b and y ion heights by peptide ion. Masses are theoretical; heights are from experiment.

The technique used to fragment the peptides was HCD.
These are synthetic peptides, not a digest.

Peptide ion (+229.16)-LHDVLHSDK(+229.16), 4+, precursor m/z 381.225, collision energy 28
240.660	74	b2++
246.155	2	y2++
289.671	8	y3++
298.174	91	b3++
315.522	35	b6+++
343.254	83	b1
344.533	11	b7+++
347.708	73	b4++
358.200	58	y4++
376.276	100	y1
382.875	34	b8+++
393.882	9	y8+++
404.250	17	b5++
414.742	20	y5++
464.277	11	y6++
472.779	9	b6++
480.313	9	b2
491.303	58	y2
516.295	1	b7++
521.790	33	y7++
573.809	1	b8++
578.335	64	y3
590.320	2	y8++
595.340	19	b3
694.409	18	b4
715.394	8	y4
807.493	19	b5
828.478	1	y5

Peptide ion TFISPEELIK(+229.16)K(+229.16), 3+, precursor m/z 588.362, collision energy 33
249.123	41	b2
362.207	6	b3
367.270	6	y2++
376.276	12	y1
423.812	8	y3++
449.239	4	b4
480.355	8	y4++
544.876	14	y5++
609.397	12	y6++
657.924	100	y7++
701.440	78	y8++
733.534	2	y2
757.982	41	y9++

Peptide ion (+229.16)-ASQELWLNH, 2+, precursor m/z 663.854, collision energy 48
156.077	43	y1
270.120	6	y2
301.207	18	b1
388.239	22	b2
516.298	42	b3
645.341	100	b4
758.425	20	b5
944.504	1	b6

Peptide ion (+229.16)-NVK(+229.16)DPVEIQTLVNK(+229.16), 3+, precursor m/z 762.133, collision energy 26
344.213	1	b1
376.276	6	y1
400.773	2	b3++
443.282	1	b2
458.287	100	b4++
466.292	1	y6++
490.319	20	y2
506.813	1	b5++
556.347	11	b6++
589.387	21	y3
620.869	25	b7++
677.411	21	b8++
685.416	1	y10++
702.471	12	y4
741.440	31	b9++
791.964	22	b10++
803.519	15	y5
848.506	17	b11++
898.040	13	b12++
915.566	4	b4
921.559	1	y12++
931.577	8	y6
955.062	2	b13++
971.093	1	y13++
1044.661	4	y7
1173.704	3	y8
1240.730	2	b7
1353.814	1	b8
1369.825	16	y10

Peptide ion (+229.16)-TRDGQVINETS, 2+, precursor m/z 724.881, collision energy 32
207.098	8	y2
394.217	8	b5++
443.751	17	b6++
500.293	21	b7++
557.314	42	b8++
602.346	17	b3
621.836	100	b9++
672.359	54	b10++
787.426	8	b5
886.494	17	b6
999.578	21	b7
1113.621	12	b8
1242.664	8	b9

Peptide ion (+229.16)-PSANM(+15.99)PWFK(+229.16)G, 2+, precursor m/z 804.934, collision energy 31
414.255	30	b2
433.297	50	y2
485.292	36	b3
580.366	37	y3
599.335	53	b4
746.370	49	b5
766.445	10	y4
767.418	67	b9++
863.498	100	y5
1010.533	7	y6
1029.503	7	b7
1124.576	6	y7
1176.571	7	b8
1195.613	5	y8
1282.645	4	y9

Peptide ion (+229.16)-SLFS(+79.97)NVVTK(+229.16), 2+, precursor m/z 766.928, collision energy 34
317.202	70	b1
376.276	100	y1
430.286	64	b2
477.323	84	y2
576.392	60	y3
577.355	34	b3
675.460	20	y4
789.503	34	y5
956.502	8	y6
957.464	8	b6

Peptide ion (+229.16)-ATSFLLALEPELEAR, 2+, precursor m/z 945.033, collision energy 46
175.119	73	y1
246.156	80	y2
301.207	66	b1
402.255	42	b2
488.283	32	y4
489.287	77	b3
636.355	96	b4
714.378	66	y6
749.440	100	b5
843.421	4	y7
862.524	44	b6
933.561	28	b7
956.505	6	y8
1027.542	9	y9
1046.645	4	b8
1140.626	7	y10
1175.687	2	b9
1253.710	4	y11
1400.778	2	y12
1487.810	3	y13
1588.858	1	y14

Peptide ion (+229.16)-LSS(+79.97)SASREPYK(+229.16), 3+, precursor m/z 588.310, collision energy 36
270.173	3	y2++
318.700	25	y3++
343.254	26	b1
376.276	57	y1
430.286	6	b2
461.271	7	y5++
499.747	5	b7++
504.787	15	y6++
539.339	21	y2
540.306	14	y7++
564.268	5	b8++
583.822	51	y8++
636.392	100	y3
710.837	4	y10++
765.434	25	y4

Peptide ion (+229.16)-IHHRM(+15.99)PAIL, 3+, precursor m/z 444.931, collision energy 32
132.102	36	y1
240.660	5	b2++
245.186	10	y2
309.190	9	b3++
343.254	12	b1
387.240	12	b4++
427.239	2	y7++
460.758	24	b5++
480.313	18	b2
509.284	7	b6++
544.803	100	b7++
601.345	18	b8++
617.372	2	b3

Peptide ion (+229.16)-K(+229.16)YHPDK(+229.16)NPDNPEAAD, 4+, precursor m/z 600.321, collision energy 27
134.045	15	y1
205.082	28	y2
276.119	7	y3
367.215	1	b5+++
444.279	14	b3++
486.301	1	b6+++
502.214	10	y5
524.315	15	b7+++
550.319	5	b5++
595.008	33	b9+++
633.023	100	b10+++
665.374	1	b11+++
708.388	78	b12+++
732.067	94	b13+++
755.746	17	b14+++
949.030	1	b10++

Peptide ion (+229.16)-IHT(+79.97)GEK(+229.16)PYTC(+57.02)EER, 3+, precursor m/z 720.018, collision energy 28
175.119	9	y1
304.162	12	y2
343.254	6	b1
480.313	4	b2
602.828	11	b6++
656.332	12	y8++
720.853	100	y9++
749.364	29	y10++
927.947	5	b11++
954.399	8	y7
992.468	4	b12++

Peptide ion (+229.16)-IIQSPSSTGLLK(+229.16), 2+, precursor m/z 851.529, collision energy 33
343.254	100	b1
376.276	66	y1
456.338	69	b2
489.360	27	y2
516.319	3	y8++
559.835	4	y9++
584.397	65	b3
602.444	6	y3
659.465	20	y4
671.429	63	b4
760.513	12	y5
847.545	11	y6
855.514	6	b6
934.577	6	y7
942.546	6	b7
1031.630	64	y8
1043.593	6	b8
1100.615	8	b9
1118.662	40	y9
1213.699	11	b10
1246.720	26	y10
1326.783	11	b11
1359.804	28	y11